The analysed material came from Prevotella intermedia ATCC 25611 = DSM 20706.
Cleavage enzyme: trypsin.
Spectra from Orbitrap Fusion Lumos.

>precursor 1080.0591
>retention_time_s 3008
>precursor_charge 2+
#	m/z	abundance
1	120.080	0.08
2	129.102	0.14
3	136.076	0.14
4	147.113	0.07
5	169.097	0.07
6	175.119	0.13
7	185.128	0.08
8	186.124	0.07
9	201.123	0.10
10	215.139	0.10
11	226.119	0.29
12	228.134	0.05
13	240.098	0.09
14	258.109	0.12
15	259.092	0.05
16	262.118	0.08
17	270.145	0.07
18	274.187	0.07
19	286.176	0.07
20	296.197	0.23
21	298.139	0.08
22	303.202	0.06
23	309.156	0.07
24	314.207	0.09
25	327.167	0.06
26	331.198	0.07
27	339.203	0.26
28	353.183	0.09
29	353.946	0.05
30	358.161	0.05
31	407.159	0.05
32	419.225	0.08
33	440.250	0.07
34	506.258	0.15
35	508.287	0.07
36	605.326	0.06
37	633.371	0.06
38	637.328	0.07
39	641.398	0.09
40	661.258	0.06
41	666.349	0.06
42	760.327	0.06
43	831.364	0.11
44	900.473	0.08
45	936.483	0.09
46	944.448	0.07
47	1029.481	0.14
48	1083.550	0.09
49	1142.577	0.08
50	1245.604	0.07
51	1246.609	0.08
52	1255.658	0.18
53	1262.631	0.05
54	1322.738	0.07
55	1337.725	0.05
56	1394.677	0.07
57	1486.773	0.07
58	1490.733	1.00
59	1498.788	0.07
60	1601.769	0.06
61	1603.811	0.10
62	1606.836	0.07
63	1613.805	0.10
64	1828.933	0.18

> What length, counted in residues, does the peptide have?
Peptide length = 18 residues.

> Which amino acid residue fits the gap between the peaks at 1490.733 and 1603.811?
A residue mass of 113.084, that of leucine or isoleucine (L/I), matches the observed gap of 113.078.

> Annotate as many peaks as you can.
y12+ at 1490.733 | PQL internal at 339.203 | y15+ at 1828.933 | imm. Y at 136.076 | y1+ at 175.119 | y13+ at 1603.811 | y9+ at 1083.550 | y8+ at 936.483 | imm. F at 120.080 | y10+ at 1246.609 | y5+ at 637.328 | TPQL internal at 440.250 | b3+ at 331.198 | y4+ at 508.287 | TPQ-H2O internal at 309.156 | TPQ internal at 327.167 | a3+ at 303.202 | VEE internal at 358.161

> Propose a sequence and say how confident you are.
KTTPQLPFYFAVEEYVAR - 99%

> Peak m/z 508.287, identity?
The peak at m/z 508.287 is assigned to y4+, which represents the last 4 residues (YVAR), charge 1+.

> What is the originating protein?
Lipoyl synthase (lipA, A0A2M8TQ23), residues 10 to 27.

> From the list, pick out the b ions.
b3.